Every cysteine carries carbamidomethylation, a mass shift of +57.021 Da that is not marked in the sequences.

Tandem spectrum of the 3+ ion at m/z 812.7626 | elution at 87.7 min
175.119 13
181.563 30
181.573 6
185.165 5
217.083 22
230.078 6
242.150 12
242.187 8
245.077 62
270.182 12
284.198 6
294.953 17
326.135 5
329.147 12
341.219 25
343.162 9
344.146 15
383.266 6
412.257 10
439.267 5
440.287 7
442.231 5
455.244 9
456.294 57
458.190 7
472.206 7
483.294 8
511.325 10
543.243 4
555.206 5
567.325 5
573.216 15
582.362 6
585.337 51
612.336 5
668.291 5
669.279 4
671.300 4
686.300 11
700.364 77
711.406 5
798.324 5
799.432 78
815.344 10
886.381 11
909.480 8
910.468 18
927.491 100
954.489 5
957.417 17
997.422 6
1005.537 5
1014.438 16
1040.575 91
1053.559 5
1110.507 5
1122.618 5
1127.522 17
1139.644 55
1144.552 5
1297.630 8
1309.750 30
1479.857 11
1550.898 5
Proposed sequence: DEVNDLEAAGIK(ac)VIQVDEPALR
Conf.: 99%
Also possible: none in contention
Modified residues: acetylation on K12
Molecular formula: C105H174N28O38
Theoretical neutral mass: 2435.2544 Da
Precursor error: +4.8 ppm
Matched intensity: 90%
Bond coverage: 18 of 21
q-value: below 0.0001
Measured neutral mass: 2435.266 Da
Order taken from the database: D1-E2, P19-L21
Peak assignments:
y1+: 175.12
y4+: 456.29
y5+: 585.34
y6+: 700.36
y7+: 799.43
y8+: 927.49
y9+: 1040.58
y10+: 1139.64
y11+: 1309.75
y13+: 1479.86
y14+: 1550.90
b2+: 245.08
b3+: 344.15
b4+: 458.19
b5+: 573.22
b6+: 686.30
b7+: 815.34
b8+: 886.38
b9+: 957.42
b10+: 1014.44
b11+: 1127.52
b12+: 1297.63
y4-NH3+: 439.27
y5-H2O+: 567.33
y8-H2O+: 909.48
y8-NH3+: 910.47
y8-H2O++: 455.24
y10-NH3+: 1122.62
b3-H2O+: 326.14
b5-H2O+: 555.21
b6-H2O+: 668.29
b6-NH3+: 669.28
b7-NH3+: 798.32
b10-NH3+: 997.42
b11-NH3+: 1110.51
a2+: 217.08
int. ND: 230.08
int. IQ: 242.15
int. K(ac)V-CO: 242.19
int. K(ac)V: 270.18
int. IK(ac): 284.20
int. VND: 329.15
int. GIK(ac): 341.22
int. EVN: 343.16
int. IK(ac)V: 383.27
int. AGIK(ac): 412.26
int. GIK(ac)V: 440.29
int. VNDL: 442.23
int. NDLE: 472.21
int. K(ac)VIQ: 511.33

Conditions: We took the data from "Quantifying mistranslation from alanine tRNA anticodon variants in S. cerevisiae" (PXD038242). The sample was obtained from Saccharomyces cerevisiae. Experimental condition: material: cells; medium: medium lacking leucine and uracil. Cleaved with trypsin. Fragmentation by HCD; spectra measured on Orbitrap Eclipse.